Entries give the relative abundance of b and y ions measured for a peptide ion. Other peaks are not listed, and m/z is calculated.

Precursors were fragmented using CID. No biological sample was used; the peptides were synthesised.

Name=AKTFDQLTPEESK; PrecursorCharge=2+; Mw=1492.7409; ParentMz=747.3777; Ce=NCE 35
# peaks
* 234.145 -> 6.0 "y2+"
* 301.187 -> 3.0 "b3+"
* 345.669 -> 6.0 "y6++"
* 346.174 -> 2.0 "b6++"
* 363.187 -> 6.0 "y3+"
* 448.255 -> 4.0 "b4+"
* 466.240 -> 1.0 "y8++"
* 492.230 -> 6.0 "y4+"
* 563.282 -> 57.0 "b5+"
* 589.283 -> 100.0 "y5+"
* 630.809 -> 1.0 "b11++"
* 647.812 -> 10.0 "y11++"
* 674.325 -> 6.0 "b12++"
* 690.330 -> 54.0 "y6+"
* 691.341 -> 17.0 "b6+"
* 711.859 -> 9.0 "y12++"
* 803.415 -> 21.0 "y7+"
* 804.425 -> 25.0 "b7+"
* 905.473 -> 50.0 "b8+"
* 931.473 -> 67.0 "y8+"
* 1002.525 -> 1.0 "b9+"
* 1046.500 -> 26.0 "y9+"
* 1131.568 -> 8.0 "b10+"
* 1193.568 -> 28.0 "y10+"
* 1260.611 -> 25.0 "b11+"
* 1294.616 -> 51.0 "y11+"
* 1347.643 -> 5.0 "b12+"

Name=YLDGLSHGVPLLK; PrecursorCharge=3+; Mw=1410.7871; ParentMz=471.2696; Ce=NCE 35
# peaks
* 277.155 -> 10.0 "b2+"
* 392.182 -> 2.0 "b3+"
* 510.814 -> 7.0 "y10++"
* 568.327 -> 100.0 "y11++"
* 624.869 -> 15.0 "y12++"
* 626.424 -> 1.0 "y6+"

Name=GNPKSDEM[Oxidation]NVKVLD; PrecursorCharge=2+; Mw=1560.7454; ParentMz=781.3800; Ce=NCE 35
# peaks
* 346.197 -> 2.2 "y3+"
* 397.219 -> 3.4 "b4+"
* 474.292 -> 18.0 "y4+"
* 484.251 -> 3.4 "b5+"
* 495.203 -> 2.2 "b9++"
* 544.737 -> 4.5 "b10++"
* 573.361 -> 29.2 "y5+"
* 583.274 -> 2.2 "y10++"
* 599.278 -> 12.4 "b6+"
* 608.785 -> 10.1 "b11++"
* 658.319 -> 84.3 "b12++"
* 687.404 -> 15.7 "y6+"
* 695.848 -> 84.3 "y12++"
* 714.861 -> 100.0 "b13++"
* 728.321 -> 7.9 "b7+"
* 752.869 -> 1.1 "y13++"
* 834.439 -> 7.9 "y7+"
* 875.356 -> 2.2 "b8+"
* 963.482 -> 7.9 "y8+"
* 989.399 -> 3.4 "b9+"
* 1078.509 -> 5.6 "y9+"
* 1088.468 -> 48.3 "b10+"
* 1165.541 -> 16.9 "y10+"
* 1216.563 -> 11.2 "b11+"
* 1293.635 -> 1.1 "y11+"

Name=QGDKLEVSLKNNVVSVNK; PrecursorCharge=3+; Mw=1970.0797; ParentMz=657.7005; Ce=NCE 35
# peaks
* 261.156 -> 24.3 "y2+"
* 301.114 -> 2.7 "b3+"
* 360.224 -> 8.1 "y3+"
* 429.209 -> 5.4 "b4+"
* 437.243 -> 8.1 "y8++"
* 447.256 -> 51.4 "y4+"
* 485.764 -> 2.7 "b9++"
* 501.291 -> 27.0 "y9++"
* 542.293 -> 10.8 "b5+"
* 546.325 -> 72.9 "y5+"
* 549.811 -> 8.1 "b10++"
* 557.833 -> 40.6 "y10++"
* 601.349 -> 54.1 "y11++"
* 606.833 -> 8.1 "b11++"
* 650.883 -> 18.9 "y12++"
* 663.854 -> 2.7 "b12++"
* 671.336 -> 10.8 "b6+"
* 713.388 -> 10.8 "b13++"
* 715.404 -> 35.1 "y13++"
* 759.436 -> 32.4 "y7+"
* 762.923 -> 13.5 "b14++"
* 770.404 -> 8.1 "b7+"
* 771.946 -> 29.7 "y14++"
* 806.439 -> 8.1 "b15++"
* 835.994 -> 29.7 "y15++"
* 855.973 -> 13.5 "b16++"
* 857.436 -> 10.8 "b8+"
* 873.479 -> 100.0 "y8+"
* 893.507 -> 10.8 "y16++"
* 912.994 -> 16.2 "b17++"
* 922.018 -> 8.1 "y17++"
* 970.520 -> 16.2 "b9+"
* 1001.574 -> 16.2 "y9+"
* 1114.658 -> 2.7 "y10+"

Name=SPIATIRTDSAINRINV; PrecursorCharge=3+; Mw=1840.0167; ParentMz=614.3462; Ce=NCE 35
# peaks
* 185.092 -> 2.0 "b2+"
* 232.129 -> 2.0 "y2+"
* 298.176 -> 5.0 "b3+"
* 364.724 -> 2.0 "y6++"
* 369.213 -> 6.0 "b4+"
* 370.227 -> 3.0 "b7++"
* 400.243 -> 1.0 "y7++"
* 420.751 -> 1.0 "b8++"
* 470.261 -> 3.0 "b5+"
* 478.264 -> 6.0 "b9++"
* 501.314 -> 2.0 "y4+"
* 521.780 -> 4.0 "b10++"
* 557.299 -> 9.0 "b11++"
* 583.345 -> 2.0 "b6+"
* 629.847 -> 7.0 "y11++"
* 686.389 -> 9.0 "y12++"
* 728.441 -> 15.0 "y6+"
* 736.913 -> 63.0 "y13++"
* 739.446 -> 2.0 "b7+"
* 748.913 -> 5.0 "b14++"
* 772.431 -> 100.0 "y14++"
* 799.478 -> 3.0 "y7+"
* 805.455 -> 23.0 "b15++"
* 828.973 -> 57.0 "y15++"
* 862.476 -> 15.0 "b16++"
* 886.510 -> 6.0 "y8+"
* 955.521 -> 1.0 "b9+"
* 1102.585 -> 1.0 "y10+"
* 1113.590 -> 3.0 "b11+"

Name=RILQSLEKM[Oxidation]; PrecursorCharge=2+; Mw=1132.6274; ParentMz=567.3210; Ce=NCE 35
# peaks
* 166.053 -> 6.5 "y1+"
* 270.192 -> 3.2 "b2+"
* 294.148 -> 16.1 "y2+"
* 383.277 -> 6.5 "b3+"
* 420.751 -> 1.6 "b7++"
* 423.191 -> 6.5 "y3+"
* 484.798 -> 8.1 "b8++"
* 511.335 -> 16.1 "b4+"
* 536.275 -> 41.9 "y4+"
* 598.367 -> 8.1 "b5+"
* 623.307 -> 8.1 "y5+"
* 711.451 -> 38.7 "b6+"
* 840.494 -> 100.0 "b7+"
* 968.589 -> 48.4 "b8+"

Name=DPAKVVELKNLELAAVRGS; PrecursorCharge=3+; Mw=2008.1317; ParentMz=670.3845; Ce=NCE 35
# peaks
* 284.124 -> 10.0 "b3+"
* 319.172 -> 10.0 "y3+"
* 412.219 -> 10.0 "b4+"
* 418.241 -> 23.3 "y4+"
* 489.278 -> 56.7 "y5+"
* 490.792 -> 20.0 "b9++"
* 511.287 -> 16.7 "b5+"
* 547.814 -> 10.0 "b10++"
* 560.315 -> 100.0 "y6+"
* 579.336 -> 16.7 "y11++"
* 604.356 -> 13.3 "b11++"
* 610.356 -> 16.7 "b6+"
* 635.878 -> 40.0 "y12++"
* 673.399 -> 13.3 "y7+"
* 700.399 -> 16.7 "y13++"
* 725.419 -> 26.7 "b13++"
* 739.398 -> 36.7 "b7+"
* 749.933 -> 36.7 "y14++"
* 760.938 -> 23.3 "b14++"
* 796.456 -> 16.7 "b15++"
* 799.467 -> 86.7 "y15++"
* 802.442 -> 60.0 "y8+"
* 845.991 -> 6.7 "b16++"
* 852.483 -> 43.3 "b8+"
* 863.515 -> 40.0 "y16++"
* 899.033 -> 10.0 "y17++"
* 915.526 -> 26.7 "y9+"
* 980.578 -> 10.0 "b9+"
* 1029.569 -> 30.0 "y10+"